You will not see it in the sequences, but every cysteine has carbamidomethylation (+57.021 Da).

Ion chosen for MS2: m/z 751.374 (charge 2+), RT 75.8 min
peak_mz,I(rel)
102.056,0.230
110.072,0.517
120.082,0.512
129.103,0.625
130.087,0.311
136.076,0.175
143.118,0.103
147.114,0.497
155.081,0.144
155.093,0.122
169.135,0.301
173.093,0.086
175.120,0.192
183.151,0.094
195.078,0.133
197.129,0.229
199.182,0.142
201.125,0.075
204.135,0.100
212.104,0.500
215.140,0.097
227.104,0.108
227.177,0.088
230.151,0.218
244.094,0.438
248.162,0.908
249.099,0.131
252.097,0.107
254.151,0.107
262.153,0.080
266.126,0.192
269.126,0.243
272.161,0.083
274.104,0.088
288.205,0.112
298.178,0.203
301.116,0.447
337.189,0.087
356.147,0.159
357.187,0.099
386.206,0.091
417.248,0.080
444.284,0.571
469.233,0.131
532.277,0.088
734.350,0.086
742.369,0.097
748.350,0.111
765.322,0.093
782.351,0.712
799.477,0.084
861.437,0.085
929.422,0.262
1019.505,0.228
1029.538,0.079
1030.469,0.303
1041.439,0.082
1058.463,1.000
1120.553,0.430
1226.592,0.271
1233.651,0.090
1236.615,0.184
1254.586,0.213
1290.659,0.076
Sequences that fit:
- RAEFYDFEPVTK, probability 99%
Modifications: none; Elemental formula: C70H100N16O21; Share of listed intensity explained: 51%; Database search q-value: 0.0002; Source protein: Uncharacterized protein (NUO3, A0A1D8PPB2); Location: 78-89; Protein's organism: Candida albicans; Precursor neutral mass: 1500.733 Da
Ions assigned: 1058.46 = b_8, 248.16 = y_2, 782.35 = b_6, 129.10 = y_1-H2O, 444.28 = y_4, 120.08 = imm. F, 147.11 = y_1, 130.09 = y_1-NH3, 1030.47 = a_8, 1226.59 = a_10, 929.42 = b_7, 102.06 = imm. E, 230.15 = y_2-H2O, 1254.59 = b_10, 298.18 = int PVT, 136.08 = imm. Y, 357.19 = b_3, 742.37 = prec-H2O^2, 765.32 = b_6-NH3, 1041.44 = b_8-NH3

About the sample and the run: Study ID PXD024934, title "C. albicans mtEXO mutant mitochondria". Source species: Candida albicans. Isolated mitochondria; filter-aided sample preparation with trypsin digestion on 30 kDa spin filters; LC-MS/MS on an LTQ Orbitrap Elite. Recorded for this sample: material: isolated mitochondria; extract: FASP trypsin digest. Proteolytic enzyme: trypsin. The spectra come from LTQ Orbitrap Elite, and fragmentation was by HCD.